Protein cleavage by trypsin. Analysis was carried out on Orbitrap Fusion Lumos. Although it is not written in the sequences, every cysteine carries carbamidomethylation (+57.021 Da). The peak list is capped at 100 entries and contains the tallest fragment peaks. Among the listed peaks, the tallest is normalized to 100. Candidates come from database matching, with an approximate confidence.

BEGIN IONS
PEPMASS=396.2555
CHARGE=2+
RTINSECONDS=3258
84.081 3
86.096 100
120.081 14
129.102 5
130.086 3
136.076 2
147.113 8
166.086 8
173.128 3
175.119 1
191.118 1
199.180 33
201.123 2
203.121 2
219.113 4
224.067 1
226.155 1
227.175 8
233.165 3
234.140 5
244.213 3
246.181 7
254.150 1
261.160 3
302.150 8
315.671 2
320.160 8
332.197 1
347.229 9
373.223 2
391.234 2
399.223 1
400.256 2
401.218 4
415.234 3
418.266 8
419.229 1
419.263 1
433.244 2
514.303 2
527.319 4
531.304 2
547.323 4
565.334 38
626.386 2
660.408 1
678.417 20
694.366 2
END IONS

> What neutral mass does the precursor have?
The calculation (m/z − 1.00728) × 2 returns 790.496 Da.

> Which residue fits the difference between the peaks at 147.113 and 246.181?
With a residue mass of 99.068, valine (V) matches the gap of 99.068.

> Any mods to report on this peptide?
No, nothing to report.

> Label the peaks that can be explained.
m/z 84.081: immonium K-17
m/z 86.096: immonium L/I
m/z 120.081: immonium F
m/z 129.102: y1-18
m/z 130.086: y1-17
m/z 147.113: y1
m/z 191.118: internal-FA-28
m/z 199.180: a2
m/z 201.123: y4-17^2
m/z 219.113: internal-FA
m/z 227.175: b2
m/z 233.165: internal-LF-28
m/z 246.181: y2
m/z 261.160: internal-LF
m/z 302.150: internal-FAT-18
m/z 320.160: internal-FAT
m/z 332.197: internal-LFA
m/z 347.229: y3
m/z 400.256: y4-18
m/z 418.266: y4
m/z 419.229: internal-FATV
m/z 433.244: internal-LFAT
m/z 547.323: y5-18
m/z 565.334: y5
m/z 660.408: y6-18
m/z 678.417: y6

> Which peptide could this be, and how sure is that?
ILFATVK [high]